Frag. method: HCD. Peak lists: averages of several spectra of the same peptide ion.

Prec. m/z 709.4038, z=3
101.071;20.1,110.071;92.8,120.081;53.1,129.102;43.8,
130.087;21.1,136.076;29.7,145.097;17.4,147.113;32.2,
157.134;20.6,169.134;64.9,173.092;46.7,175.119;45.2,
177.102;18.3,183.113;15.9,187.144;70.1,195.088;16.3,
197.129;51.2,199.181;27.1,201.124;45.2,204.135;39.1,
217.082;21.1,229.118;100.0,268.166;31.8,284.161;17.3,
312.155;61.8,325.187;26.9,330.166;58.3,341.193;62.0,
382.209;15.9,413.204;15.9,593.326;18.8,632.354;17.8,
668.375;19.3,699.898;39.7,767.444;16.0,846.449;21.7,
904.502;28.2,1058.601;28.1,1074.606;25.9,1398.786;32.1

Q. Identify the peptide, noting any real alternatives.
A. LDTITALPVQGLHVDLVHGK [almost certain, 99%]

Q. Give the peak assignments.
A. 101.07 immonium Q, 110.07 immonium H, 129.10 y(1)-H2O, 130.09 y(1)-NH3, 145.10 int(TA-CO), 147.11 y(1), 169.13 int(PV-CO), 173.09 int(TA), 195.09 int(HG), 197.13 int(PV), 201.12 a(2), 204.14 y(2), 217.08 int(DT), 229.12 b(2), 312.16 b(3)-H2O, 325.19 int(PVQ), 330.17 b(3), 341.19 y(3), 382.21 int(PVQG), 593.33 y(11)-NH3²⁺, 632.35 int(PVQGLH), 668.38 y(6), 699.90 y(13)²⁺, 767.44 y(7), 904.50 y(8), 1074.61 y(10), 1398.79 y(13)

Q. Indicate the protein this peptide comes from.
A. 5-methyltetrahydropteroyltriglutamate--homocysteine methyltransferase (metE, P25665), residues 251 to 270.

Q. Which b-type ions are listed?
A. b2 and b3.

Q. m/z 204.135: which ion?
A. Peak at m/z 204.135, assigned y(2): the last 2 residues (GK), charge 1+.

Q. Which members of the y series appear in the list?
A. y1, y2, y3, y6, y7, y8, y10 and y13.